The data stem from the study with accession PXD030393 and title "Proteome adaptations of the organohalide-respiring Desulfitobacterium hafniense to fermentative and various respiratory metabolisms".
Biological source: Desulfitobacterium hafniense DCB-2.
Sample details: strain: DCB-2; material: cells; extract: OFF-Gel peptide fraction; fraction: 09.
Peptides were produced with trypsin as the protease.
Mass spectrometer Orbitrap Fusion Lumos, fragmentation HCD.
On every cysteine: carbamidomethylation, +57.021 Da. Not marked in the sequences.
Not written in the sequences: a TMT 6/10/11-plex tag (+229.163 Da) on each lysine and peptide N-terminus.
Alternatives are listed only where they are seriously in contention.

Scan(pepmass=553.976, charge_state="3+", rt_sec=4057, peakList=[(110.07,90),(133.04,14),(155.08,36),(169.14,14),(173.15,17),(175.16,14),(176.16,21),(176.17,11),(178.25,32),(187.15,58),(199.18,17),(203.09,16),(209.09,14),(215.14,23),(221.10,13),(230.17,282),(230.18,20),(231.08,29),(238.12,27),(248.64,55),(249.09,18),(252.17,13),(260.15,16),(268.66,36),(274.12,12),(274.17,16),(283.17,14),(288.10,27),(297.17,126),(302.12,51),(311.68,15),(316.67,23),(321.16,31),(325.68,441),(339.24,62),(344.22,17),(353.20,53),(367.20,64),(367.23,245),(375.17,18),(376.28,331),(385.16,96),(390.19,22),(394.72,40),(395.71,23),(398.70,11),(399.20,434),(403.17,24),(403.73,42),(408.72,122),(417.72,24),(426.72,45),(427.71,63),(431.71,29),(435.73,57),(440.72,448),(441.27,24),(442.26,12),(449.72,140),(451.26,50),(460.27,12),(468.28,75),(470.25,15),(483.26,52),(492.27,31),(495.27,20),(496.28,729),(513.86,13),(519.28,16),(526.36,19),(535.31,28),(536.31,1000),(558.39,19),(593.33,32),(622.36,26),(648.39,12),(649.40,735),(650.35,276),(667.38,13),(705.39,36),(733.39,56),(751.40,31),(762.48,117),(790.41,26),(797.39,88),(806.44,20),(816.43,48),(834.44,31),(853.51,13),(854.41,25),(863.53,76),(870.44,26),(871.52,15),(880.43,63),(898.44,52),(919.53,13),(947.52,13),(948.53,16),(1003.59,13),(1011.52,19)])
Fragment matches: {"376.28": "y1", "536.31": "y2", "268.66": "y2++", "649.40": "y3", "762.48": "y4", "863.53": "y5", "367.23": "b1", "496.28": "b2", "248.64": "b2++", "593.33": "b3", "297.17": "b3++", "650.35": "b4", "325.68": "b4++", "797.39": "b5", "399.20": "b5++", "898.44": "b6", "449.72": "b6++", "1011.52": "b7", "519.28": "y2-NH3", "260.15": "y2-NH3++", "1003.59": "y7-CH4SO", "316.67": "b4-H2O++", "733.39": "b5-CH4SO", "390.19": "b5-H2O++", "834.44": "b6-CH4SO", "880.43": "b6-H2O", "440.72": "b6-H2O++", "947.52": "b7-CH4SO", "339.24": "a1", "468.28": "a2", "622.36": "a4", "870.44": "a6", "155.08": "internal PG", "187.15": "internal TL-CO", "215.14": "internal TL", "221.10": "internal M(ox)T-CO", "231.08": "internal M(ox)T-H2O", "249.09": "internal M(ox)T", "274.12": "internal LC", "302.12": "internal PGM(ox)", "403.17": "internal PGM(ox)T", "110.07": "H immonium", "133.04": "C(cam) immonium", "230.17": "whole tag"}
Plausible peptides:
1. HEPGM(ox)TLLCK, probability 0.99
Taxon: Desulfitobacterium hafniense | Stretches of unproven order: none